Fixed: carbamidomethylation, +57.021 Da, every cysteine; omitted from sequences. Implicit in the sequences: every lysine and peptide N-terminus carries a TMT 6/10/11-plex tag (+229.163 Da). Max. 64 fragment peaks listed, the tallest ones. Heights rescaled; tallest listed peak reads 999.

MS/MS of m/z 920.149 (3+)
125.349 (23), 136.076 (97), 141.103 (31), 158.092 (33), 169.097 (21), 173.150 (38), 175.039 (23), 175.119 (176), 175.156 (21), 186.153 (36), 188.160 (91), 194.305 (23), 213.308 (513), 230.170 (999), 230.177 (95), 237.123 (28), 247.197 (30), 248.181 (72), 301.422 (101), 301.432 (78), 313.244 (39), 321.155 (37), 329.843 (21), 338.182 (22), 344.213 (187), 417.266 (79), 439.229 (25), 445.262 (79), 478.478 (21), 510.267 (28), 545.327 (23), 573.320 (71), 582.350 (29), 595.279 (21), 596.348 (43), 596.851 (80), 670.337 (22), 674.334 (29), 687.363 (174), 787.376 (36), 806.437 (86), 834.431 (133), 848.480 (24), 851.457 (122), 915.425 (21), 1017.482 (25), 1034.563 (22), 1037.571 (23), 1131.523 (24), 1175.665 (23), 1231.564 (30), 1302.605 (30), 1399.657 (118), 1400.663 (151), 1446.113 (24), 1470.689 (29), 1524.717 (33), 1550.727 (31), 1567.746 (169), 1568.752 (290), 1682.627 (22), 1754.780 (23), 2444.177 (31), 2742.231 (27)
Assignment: NTQNFKPAPATNTQNYATYR
Match confidence: 0.99
Lower-ranked matches: none
PTMs: only the fixed ones
Cleavages seen: 16 of 19
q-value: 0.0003
Neutral mass: 2757.425 Da
Fragment annotation:
mz,ion
175.12,y1
338.18,y2
439.23,y3
510.27,y4
787.38,y6
915.43,y7
1231.56,y10
1302.61,y11
1399.66,y12
1470.69,y13
1567.75,y14
344.21,b1
445.26,b2
573.32,b3
687.36,b4
834.43,b5
596.35,b6++
158.09,y1-NH3
321.16,y2-NH3
1550.73,y14-NH3
670.34,b4-NH3
417.27,a2
545.33,a3
806.44,a5
136.08,Imm-Y
230.17,whole tag
1400.66,y12 isotope
1568.75,y14 isotope

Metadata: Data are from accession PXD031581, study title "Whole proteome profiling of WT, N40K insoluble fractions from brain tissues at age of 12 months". The biological source of the sample is Mus musculus. Hippocampus extracted with RIPA; insoluble pellet in 8 M urea/2% SDS, in-gel digestion, TMT labeling, basic pH RP-HPLC into 80 fractions, 2.5 h C18 nanoLC gradient, Q Exactive HF data-dependent MS/MS. The proteins had been digested by trypsin. The spectra come from Q Exactive HF, and fragmentation was by HCD.